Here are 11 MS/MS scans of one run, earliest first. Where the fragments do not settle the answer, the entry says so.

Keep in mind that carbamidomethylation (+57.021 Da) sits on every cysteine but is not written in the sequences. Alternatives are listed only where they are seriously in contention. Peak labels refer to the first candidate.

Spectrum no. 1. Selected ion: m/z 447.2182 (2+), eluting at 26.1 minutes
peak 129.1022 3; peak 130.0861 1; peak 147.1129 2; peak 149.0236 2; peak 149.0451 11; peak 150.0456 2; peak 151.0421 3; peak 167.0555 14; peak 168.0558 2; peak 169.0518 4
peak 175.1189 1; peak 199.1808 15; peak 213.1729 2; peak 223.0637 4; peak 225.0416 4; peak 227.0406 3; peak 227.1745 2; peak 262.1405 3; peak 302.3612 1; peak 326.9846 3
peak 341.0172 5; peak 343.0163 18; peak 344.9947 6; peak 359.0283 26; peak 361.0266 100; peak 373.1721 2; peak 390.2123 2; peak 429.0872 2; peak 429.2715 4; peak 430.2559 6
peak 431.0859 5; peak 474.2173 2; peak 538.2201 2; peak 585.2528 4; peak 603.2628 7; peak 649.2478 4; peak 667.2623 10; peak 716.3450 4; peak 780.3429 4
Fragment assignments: 147.1129 y_1+ +K, 262.1405 y_2+ +D, 538.2201 y_4+ +M[Oxidation]E, 667.2623 y_5+ +E, 780.3429 y_6+ +I, 227.1745 b_2+ +LI, 129.1022 y_1-H2O+, 130.0861 y_1-NH3+, 373.1721 y_3-H2O+, 474.2173 y_4-CH4SO+, 603.2628 y_5-CH4SO+, 649.2478 y_5-H2O+, 716.3450 y_6-CH4SO+, 199.1808 a_2+
Possible sequences:
* LIEM[Oxidation]EDK: 0.99
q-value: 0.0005

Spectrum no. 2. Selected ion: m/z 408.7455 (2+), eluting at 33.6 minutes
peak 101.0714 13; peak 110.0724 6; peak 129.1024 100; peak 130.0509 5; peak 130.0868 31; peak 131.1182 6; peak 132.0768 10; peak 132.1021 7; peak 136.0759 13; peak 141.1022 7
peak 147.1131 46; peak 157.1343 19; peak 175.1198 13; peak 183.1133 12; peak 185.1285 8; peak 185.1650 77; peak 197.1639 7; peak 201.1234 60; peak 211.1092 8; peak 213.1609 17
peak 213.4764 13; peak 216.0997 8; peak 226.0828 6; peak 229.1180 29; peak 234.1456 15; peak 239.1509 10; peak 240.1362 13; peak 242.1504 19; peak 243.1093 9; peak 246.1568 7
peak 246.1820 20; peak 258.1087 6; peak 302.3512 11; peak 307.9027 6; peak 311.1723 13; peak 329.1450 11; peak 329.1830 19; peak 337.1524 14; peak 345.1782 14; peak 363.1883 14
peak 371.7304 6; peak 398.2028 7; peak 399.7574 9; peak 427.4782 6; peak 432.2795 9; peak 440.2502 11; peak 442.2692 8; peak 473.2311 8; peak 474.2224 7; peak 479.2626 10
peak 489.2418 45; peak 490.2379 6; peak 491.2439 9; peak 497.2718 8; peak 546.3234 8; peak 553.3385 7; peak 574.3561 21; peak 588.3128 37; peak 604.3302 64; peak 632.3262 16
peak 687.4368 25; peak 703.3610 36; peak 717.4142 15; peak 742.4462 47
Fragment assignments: 147.1131 y_1+ +K, 234.1456 y_2+ +S, 363.1883 y_3+ +E, 491.2439 y_4+ +Q, 604.3302 y_5+ +L, 717.4142 y_6+ +I, 213.1609 b_2+ +VI, 129.1024 y_1-H2O+, 130.0868 y_1-NH3+, 345.1782 y_3-H2O+, 473.2311 y_4-H2O+, 474.2224 y_4-NH3+, 185.1650 a_2+, 101.0714 immonium Q
Possible sequences:
* VILQESK: 0.99
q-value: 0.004

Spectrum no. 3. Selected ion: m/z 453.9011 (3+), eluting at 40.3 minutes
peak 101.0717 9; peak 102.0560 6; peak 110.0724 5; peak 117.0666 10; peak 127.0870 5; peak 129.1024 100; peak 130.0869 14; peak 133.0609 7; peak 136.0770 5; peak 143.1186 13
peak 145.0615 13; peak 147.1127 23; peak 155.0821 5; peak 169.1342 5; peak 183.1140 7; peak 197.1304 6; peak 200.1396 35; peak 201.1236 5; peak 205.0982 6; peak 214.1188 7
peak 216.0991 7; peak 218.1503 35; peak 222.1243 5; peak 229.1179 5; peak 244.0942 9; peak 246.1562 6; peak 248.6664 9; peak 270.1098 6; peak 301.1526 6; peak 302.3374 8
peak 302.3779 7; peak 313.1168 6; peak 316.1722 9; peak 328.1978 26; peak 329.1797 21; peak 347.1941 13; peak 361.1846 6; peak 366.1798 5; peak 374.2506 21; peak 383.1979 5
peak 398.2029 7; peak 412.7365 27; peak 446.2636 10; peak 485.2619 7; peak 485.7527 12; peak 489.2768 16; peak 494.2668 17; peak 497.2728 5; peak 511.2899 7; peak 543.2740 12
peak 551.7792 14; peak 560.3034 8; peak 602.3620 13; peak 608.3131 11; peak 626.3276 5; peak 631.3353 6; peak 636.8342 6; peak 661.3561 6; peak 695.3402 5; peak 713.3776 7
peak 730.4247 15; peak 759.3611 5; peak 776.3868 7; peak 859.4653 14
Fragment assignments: 147.1127 y_1+ +K, 374.2506 y_3+ +AR, 489.2768 y_4+ +D, 602.3620 y_5+ +L, 730.4247 y_6+ +Q, 859.4653 y_7+ +E, 494.2668 y_8++ +Q, 551.7792 y_9++ +D, 608.3131 y_10++ +L, 636.8342 y_11++ +G, 145.0615 b_2+ +SG, 129.1024 y_1-H2O+, 130.0869 y_1-NH3+, 485.2619 y_8-H2O++, 485.7527 y_8-NH3++, 543.2740 y_9-NH3++, 117.0666 a_2+, 101.0717 immonium Q, 102.0560 immonium E
Possible sequences:
* SGLDQEQLDARK: 0.99
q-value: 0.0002

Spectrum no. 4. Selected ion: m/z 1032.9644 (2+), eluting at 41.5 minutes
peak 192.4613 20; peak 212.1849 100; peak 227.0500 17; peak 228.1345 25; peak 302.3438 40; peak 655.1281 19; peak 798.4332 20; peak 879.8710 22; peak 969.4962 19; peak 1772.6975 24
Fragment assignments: 228.1345 b_2+ +VQ, 798.4332 b_7+
Possible sequences:
* VQDDLKVDEENSSEDSQK: 0.60
* other: 0.40

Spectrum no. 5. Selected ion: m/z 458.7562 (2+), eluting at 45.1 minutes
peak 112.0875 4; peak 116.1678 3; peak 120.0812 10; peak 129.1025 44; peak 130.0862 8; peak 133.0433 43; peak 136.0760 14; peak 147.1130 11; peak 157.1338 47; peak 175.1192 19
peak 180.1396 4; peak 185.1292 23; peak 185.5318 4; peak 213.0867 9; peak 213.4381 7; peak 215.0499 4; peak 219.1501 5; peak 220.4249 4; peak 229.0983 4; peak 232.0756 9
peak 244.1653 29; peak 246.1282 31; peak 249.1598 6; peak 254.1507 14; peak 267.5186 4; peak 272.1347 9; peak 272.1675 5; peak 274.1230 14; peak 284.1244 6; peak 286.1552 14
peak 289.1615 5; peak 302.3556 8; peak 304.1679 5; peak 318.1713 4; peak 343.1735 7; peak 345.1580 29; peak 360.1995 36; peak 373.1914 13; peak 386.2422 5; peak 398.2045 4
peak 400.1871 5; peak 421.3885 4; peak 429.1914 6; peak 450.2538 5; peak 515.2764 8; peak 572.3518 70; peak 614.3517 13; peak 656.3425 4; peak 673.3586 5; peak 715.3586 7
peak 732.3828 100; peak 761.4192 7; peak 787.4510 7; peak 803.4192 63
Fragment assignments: 175.1192 y_1+ +R, 289.1615 y_2+ +N, 360.1995 y_3+ +A, 572.3518 y_5+ +LV, 732.3828 y_6+ +C, 803.4192 y_7+ +A, 185.1292 b_2+ +IA, 345.1580 b_3+ +C, 272.1347 y_2-NH3+, 343.1735 y_3-NH3+, 715.3586 y_6-NH3+, 157.1338 a_2+, 232.0756 internal AC, 246.1282 internal CL-CO, 274.1230 internal CL, 373.1914 internal CLV, 112.0875 immonium R-NH3, 133.0433 immonium C(cam)
Possible sequences:
* IACLVANR: 0.99
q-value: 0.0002

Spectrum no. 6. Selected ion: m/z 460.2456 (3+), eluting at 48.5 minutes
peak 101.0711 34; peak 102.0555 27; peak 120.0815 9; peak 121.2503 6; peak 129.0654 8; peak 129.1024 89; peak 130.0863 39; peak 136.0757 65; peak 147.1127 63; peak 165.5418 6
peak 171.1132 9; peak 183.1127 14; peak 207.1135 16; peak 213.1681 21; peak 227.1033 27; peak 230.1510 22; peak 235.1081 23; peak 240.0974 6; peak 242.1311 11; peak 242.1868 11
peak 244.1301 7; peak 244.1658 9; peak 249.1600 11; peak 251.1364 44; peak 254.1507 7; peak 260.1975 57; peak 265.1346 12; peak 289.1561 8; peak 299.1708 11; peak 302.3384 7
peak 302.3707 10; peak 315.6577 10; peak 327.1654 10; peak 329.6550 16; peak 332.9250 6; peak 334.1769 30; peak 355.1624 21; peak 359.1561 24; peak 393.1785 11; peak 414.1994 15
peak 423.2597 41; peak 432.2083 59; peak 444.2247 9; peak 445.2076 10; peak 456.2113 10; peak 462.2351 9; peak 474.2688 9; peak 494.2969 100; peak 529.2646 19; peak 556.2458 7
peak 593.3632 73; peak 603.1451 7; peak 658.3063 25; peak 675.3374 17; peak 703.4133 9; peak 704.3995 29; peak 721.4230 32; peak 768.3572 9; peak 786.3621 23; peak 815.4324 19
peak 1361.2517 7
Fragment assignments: 147.1127 y_1+ +K, 260.1975 y_2+ +L, 423.2597 y_3+ +Y, 494.2969 y_4+ +A, 593.3632 y_5+ +V, 721.4230 y_6+ +Q, 230.1510 b_2+ +TK, 432.2083 b_4+ +DS, 529.2646 b_5+ +P, 265.1346 b_5++, 658.3063 b_6+ +E, 329.6550 b_6++, 786.3621 b_7+ +Q, 129.1024 y_1-H2O+, 130.0863 y_1-NH3+, 242.1868 y_2-H2O+, 704.3995 y_6-NH3+, 327.1654 b_3-H2O+, 414.1994 b_4-H2O+, 768.3572 b_7-H2O+, 171.1132 internal VA, 207.1135 internal AY-CO, 227.1033 internal PE, 235.1081 internal AY, 244.1301 internal KD, 299.1708 internal QVA, 334.1769 internal VAY, 355.1624 internal PEQ, 462.2351 internal QVAY, 101.0711 immonium Q, 102.0555 immonium E, 136.0757 immonium Y
Possible sequences:
* TKDSPEQVAYLK: 0.99
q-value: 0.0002

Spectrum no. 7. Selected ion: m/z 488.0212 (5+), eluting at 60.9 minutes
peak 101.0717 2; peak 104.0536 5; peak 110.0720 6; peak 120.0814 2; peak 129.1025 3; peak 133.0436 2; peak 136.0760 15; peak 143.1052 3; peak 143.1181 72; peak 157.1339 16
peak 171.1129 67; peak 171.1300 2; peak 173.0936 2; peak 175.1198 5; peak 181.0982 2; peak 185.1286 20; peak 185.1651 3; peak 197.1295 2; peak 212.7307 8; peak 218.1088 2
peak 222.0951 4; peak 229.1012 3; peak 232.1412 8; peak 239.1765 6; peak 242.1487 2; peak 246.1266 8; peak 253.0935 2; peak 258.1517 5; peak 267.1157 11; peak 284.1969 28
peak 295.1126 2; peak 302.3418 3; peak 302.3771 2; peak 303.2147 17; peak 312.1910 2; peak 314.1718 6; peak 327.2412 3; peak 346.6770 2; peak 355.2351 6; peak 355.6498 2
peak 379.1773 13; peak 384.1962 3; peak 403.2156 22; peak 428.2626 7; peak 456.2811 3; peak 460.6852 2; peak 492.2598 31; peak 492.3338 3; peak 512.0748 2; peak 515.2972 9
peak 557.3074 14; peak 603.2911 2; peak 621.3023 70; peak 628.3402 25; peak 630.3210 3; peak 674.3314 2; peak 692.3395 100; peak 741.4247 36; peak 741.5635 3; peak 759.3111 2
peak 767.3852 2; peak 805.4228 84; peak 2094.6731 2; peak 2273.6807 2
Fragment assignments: 175.1198 y_1+ +R, 303.2147 y_2+ +K, 515.2972 y_4+ +PD, 258.1517 y_4++, 630.3210 y_5+ +D, 767.3852 y_6+ +H, 384.1962 y_6++, 295.1126 b_2+ +MY, 267.1157 a_2+, 101.0717 immonium Q, 104.0536 immonium M, 110.0720 immonium H, 133.0436 immonium C(cam), 136.0760 immonium Y
Possible sequences:
* MYCIEDTHLTQNYHDPDKR: 0.90
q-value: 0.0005

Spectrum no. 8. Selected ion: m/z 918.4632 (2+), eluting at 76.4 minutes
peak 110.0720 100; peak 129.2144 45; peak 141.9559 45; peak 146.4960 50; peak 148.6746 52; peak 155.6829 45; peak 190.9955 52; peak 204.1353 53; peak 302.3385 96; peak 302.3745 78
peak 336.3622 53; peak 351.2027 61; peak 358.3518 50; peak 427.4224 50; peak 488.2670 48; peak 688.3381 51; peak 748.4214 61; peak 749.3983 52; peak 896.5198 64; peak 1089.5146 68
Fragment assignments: 204.1353 y_2+ +GK, 351.2027 y_3+ +F, 488.2670 y_4+ +H, 688.3381 y_6+ +EA, 748.4214 b_7+, 110.0720 immonium H
Possible sequences:
* IGINNHVVWDEAHFGK: 0.90
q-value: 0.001

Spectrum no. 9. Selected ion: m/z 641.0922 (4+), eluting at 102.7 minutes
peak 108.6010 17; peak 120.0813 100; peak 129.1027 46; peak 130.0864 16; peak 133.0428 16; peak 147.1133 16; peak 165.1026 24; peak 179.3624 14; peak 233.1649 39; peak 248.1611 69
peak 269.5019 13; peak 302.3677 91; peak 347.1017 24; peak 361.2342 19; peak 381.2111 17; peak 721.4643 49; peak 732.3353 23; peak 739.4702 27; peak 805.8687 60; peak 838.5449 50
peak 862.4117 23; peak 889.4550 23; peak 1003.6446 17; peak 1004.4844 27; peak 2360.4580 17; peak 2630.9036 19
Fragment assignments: 147.1133 y_1+ +K, 248.1611 y_2+ +T, 889.4550 y_7+, 1004.4844 y_8+ +D, 732.3353 y_12++, 805.8687 y_13++ +F, 862.4117 y_14++ +L, 739.4702 b_7+, 838.5449 b_8+ +V, 129.1027 y_1-H2O+, 130.0864 y_1-NH3+, 721.4643 b_7-H2O+, 361.2342 b_7-H2O++, 347.1017 internal CGE, 120.0813 immonium F, 133.0428 immonium C(cam)
Possible sequences:
* KVLPTLSVLFCGEIDHFKNDTK: 0.90
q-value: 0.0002

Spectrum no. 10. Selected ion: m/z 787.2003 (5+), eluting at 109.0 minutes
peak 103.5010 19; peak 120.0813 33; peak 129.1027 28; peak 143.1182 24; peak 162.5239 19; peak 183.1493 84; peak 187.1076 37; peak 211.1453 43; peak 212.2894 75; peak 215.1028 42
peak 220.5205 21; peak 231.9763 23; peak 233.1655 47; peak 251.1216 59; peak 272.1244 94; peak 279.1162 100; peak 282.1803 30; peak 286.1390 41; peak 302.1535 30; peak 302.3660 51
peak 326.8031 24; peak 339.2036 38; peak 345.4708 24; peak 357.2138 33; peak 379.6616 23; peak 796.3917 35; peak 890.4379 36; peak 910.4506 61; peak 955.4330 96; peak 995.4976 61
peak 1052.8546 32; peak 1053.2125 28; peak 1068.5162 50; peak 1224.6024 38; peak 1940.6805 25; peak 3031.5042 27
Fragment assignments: 955.4330 y_8+, 1068.5162 y_9+ +I, 1224.6024 y_11+ +GV, 1052.8546 y_28+++, 215.1028 b_2+ +VD, 272.1244 b_3+ +G, 129.1027 y_1-H2O+, 187.1076 a_2+, 282.1803 internal PIA, 286.1390 internal DGL, 302.1535 internal GLM, 120.0813 immonium F
Possible sequences:
* VDGLMFIPIAFTSDHIETLHEIDLGVIGESEYKDK: 0.60
* other: 0.40

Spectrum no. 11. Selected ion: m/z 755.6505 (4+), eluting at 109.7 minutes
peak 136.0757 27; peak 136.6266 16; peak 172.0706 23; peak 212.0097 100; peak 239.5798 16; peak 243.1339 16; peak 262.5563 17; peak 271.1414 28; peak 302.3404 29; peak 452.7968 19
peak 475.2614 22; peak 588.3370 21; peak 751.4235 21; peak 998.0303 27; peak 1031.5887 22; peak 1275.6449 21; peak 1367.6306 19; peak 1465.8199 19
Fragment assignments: 475.2614 y_4+, 588.3370 y_5+ +L, 1031.5887 y_9+, 1275.6449 y_11+ +DE, 751.4235 y_13++ +LI, 172.0706 b_2+ +GN, 271.1414 b_3+ +V, 243.1339 internal IE, 136.0757 immonium Y
Possible sequences:
* GNVLVCGGGLVYSIELIDESDKILVNSR: 0.90
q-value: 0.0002

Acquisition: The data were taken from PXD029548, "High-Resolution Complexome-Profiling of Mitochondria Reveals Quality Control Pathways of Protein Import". The origin of the sample is Saccharomyces cerevisiae. Complexome profiling of yeast mitochondria: digitonin-solubilised mitochondrial protein assemblies were separated by blue native gel electrophoresis, the gel lane was cryo-sliced into 0.3 mm slices and each slice was analysed by quantitative LC-MS to build abundance-mass profiles for the mitochondrial proteome. The profiles were used to find assemblies and quality-control factors at the protein import gate. Mitochondria (1 mg) isolated by differential centrifugation, solubilised in 1% digitonin, separated by blue native gradient PAGE, cryo-sliced (300 µm); slices digested and analysed by LC-MS/MS on an Orbitrap Exploris 480. Sample conditions: material: isolated mitochondria; extract: digitonin-solubilised protein complexes, blue native gel slice; fraction: gel slice 113. Digestion enzyme: trypsin. Recorded on Orbitrap Exploris 480.